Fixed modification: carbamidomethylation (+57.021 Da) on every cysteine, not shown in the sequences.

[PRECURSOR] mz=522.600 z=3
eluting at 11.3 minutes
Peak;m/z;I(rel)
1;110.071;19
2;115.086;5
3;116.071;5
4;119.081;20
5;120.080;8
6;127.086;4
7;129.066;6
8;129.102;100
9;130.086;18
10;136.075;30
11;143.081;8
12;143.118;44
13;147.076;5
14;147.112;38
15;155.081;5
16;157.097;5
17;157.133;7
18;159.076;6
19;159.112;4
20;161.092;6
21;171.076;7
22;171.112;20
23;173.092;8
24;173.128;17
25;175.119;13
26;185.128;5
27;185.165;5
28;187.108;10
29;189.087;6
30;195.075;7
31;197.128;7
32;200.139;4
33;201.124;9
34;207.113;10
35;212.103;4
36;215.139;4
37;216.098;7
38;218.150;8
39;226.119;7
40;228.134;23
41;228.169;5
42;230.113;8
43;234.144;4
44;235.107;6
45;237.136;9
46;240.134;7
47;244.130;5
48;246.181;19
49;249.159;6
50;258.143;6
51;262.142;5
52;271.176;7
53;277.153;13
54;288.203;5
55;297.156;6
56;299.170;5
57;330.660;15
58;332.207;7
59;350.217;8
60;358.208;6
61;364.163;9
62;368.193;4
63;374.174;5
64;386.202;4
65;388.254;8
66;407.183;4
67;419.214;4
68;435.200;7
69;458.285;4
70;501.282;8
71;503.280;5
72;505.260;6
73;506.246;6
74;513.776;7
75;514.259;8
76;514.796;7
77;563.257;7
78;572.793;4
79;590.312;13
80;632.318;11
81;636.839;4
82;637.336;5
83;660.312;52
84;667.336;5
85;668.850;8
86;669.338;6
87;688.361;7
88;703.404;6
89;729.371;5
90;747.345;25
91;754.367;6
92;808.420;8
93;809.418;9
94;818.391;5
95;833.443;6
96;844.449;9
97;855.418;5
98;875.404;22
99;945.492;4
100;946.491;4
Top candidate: TQKDM(ox)DKLSN(deam)GLAK - probable, 90%
PTMs: oxidation on M5 and deamidation on N10
Calculated mass: 1564.7767 Da
Backbone bonds with an ion: 8 of 13
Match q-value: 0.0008
Labelled peaks: y1-H2O 129.102 | y1-NH3 130.086 | y1 147.112 | y2-H2O 200.139 | y2-NH3 201.124 | b2-H2O 212.103 | y2 218.150 | b2 230.113 | b3 358.208 | y4 388.254 | y5 503.280 | y6 590.312 | y7 703.404

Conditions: Sample details: organism: human gut metagenome; material: feces (ex vivo cultured gut microbiota). Cleaved with trypsin. Tandem mass spectra were obtained on Orbitrap Exploris 480 by means of HCD fragmentation.